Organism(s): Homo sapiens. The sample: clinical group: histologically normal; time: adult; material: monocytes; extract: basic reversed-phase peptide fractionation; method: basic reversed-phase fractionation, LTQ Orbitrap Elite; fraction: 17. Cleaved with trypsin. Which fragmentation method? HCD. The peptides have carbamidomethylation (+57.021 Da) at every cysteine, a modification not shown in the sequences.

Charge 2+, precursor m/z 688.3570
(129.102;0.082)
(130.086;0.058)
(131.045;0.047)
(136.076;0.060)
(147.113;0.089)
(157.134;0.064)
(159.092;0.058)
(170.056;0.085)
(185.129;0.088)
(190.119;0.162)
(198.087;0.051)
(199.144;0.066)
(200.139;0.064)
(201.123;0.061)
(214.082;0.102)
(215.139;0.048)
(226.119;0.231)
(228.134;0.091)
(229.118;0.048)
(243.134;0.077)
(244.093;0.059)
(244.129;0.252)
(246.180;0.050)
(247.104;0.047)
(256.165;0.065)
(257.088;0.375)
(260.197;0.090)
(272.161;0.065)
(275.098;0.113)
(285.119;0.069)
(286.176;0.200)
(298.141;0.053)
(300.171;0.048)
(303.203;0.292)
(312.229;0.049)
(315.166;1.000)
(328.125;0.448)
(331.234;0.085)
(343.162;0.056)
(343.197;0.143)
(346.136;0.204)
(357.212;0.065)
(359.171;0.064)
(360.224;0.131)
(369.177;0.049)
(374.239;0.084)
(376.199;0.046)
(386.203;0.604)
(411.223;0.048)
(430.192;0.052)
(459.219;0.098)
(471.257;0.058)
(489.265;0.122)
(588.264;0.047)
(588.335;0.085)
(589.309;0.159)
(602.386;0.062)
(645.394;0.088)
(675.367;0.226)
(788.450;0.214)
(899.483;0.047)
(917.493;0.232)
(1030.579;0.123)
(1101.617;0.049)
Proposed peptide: (+43.01)-SGSALELSVENVK
P(correct): 99%
Other candidates: -
Formula: C57H98N16O23
Calculated mass: 1374.6991 Da
Precursor mass error: +0.3 ppm
Protein: Protein phosphatase 1B (PPM1B, O75688)
Location: 91-103
Protein's organism: Homo sapiens
Matched peaks:
y1-H2O+ 129.102
y1-NH3+ 130.086
b1+ 131.045
y1+ 147.113
b2-H2O+ 170.056
y2+ 246.180
a3+ 247.104
b3-H2O+ 257.088
int SAL 272.161
b3+ 275.098
b4-H2O+ 328.125
int VEN 343.162
y3-NH3+ 343.197
b4+ 346.136
y3+ 360.224
int SVEN 430.192
b5+ 459.219
y4-H2O+ 471.257
y4+ 489.265
b6+ 588.264
y5+ 588.335
y6+ 675.367
y7+ 788.450
y8-H2O+ 899.483
y8+ 917.493
y9+ 1030.579
y10+ 1101.617